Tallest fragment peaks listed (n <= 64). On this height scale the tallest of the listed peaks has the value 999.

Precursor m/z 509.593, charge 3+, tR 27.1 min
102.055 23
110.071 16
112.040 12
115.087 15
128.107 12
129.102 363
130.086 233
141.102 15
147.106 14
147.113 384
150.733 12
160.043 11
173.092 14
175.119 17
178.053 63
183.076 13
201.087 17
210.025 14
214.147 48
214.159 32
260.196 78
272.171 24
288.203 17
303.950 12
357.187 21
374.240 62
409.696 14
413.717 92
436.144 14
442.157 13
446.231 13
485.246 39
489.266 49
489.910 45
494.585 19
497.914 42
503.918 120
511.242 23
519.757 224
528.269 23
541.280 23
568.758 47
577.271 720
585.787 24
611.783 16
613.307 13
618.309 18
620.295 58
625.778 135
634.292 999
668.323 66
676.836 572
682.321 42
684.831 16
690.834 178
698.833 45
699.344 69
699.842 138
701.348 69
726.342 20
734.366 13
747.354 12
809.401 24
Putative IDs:
* RAEQQGRPDDNLK (confidence 0.99)
PTMs: none; Molecular formula: C61H103N23O23; Theoretical neutral mass: 1525.7597 Da; Protein: Adenylate kinase isoenzyme 5 (Ak5, Q920P5); Taxon: Mus musculus
Marked peaks: {"E immonium": 102.055, "y1-H2O": 129.102, "y1-NH3": 130.086, "y1": 147.113, "internal AE-CO": 173.092, "internal AE-H2O": 183.076, "internal AE": 201.087, "y2": 260.196, "b3": 357.187, "y3": 374.240, "b7++": 413.717, "internal PDDN": 442.157, "b4": 485.246, "y4": 489.266, "prec-NH3+++": 503.918, "b9-NH3++": 511.242, "b9++": 519.757, "b10-NH3++": 568.758, "b10++": 577.271, "b5": 613.307, "b11-NH3++": 625.778, "b11++": 634.292, "y12-H2O++": 676.836, "b12-NH3++": 682.321, "b12++": 690.834, "y6": 701.348, "b7-NH3": 809.401}

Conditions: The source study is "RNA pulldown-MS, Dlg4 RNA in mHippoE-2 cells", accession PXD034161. Derived from Mus musculus. Experimental condition: strain: mHippoE-2; material: hippocampal cell line lysate; extract: RNA pulldown, streptavidin-agarose, biotin elution. enzyme=trypsin. Measurements were performed with Q Exactive HF as the instrument.